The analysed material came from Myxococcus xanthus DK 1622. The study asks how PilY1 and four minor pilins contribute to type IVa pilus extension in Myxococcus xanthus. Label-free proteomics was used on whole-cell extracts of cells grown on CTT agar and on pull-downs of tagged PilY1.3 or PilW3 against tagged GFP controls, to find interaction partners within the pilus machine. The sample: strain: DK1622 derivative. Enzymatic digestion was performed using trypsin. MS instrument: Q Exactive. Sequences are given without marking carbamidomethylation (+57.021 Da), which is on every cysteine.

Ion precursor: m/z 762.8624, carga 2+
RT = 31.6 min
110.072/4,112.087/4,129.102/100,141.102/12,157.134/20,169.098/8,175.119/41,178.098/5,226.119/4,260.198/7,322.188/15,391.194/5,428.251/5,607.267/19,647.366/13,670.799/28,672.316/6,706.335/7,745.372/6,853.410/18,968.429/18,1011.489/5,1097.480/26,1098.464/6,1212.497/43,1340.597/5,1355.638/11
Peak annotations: y10 (1212.497), y1 (175.119), y11^2+ (670.799), y9 (1097.480), a2 (157.134), y5 (607.267), y8 (968.429), y7 (853.410), y6 (706.335), b6 (672.316), y11 (1340.597), b4 (428.251), y3 (391.194), R-NH3 immonium (112.087)
Candidate sequences:
#1 ALKDEDFVSETN[Deamidated]R | 99%
Modifications: deamidation on N12
Elemental formula: C64H101N17O26
Calculated mass: 1523.7104 Da
Precursor mass error: -0.1 ppm
Share of listed intensity explained: 55%
Backbone bonds with an ion: 9 of 12
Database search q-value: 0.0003
Source protein: Protein translocase subunit SecA (secA, Q1D1H8)
Position in protein: 37-49
Protein's organism: Myxococcus xanthus
Measured neutral mass: 1523.710 Da
Order taken from the database: A1-L2, S9-E10, T11-N12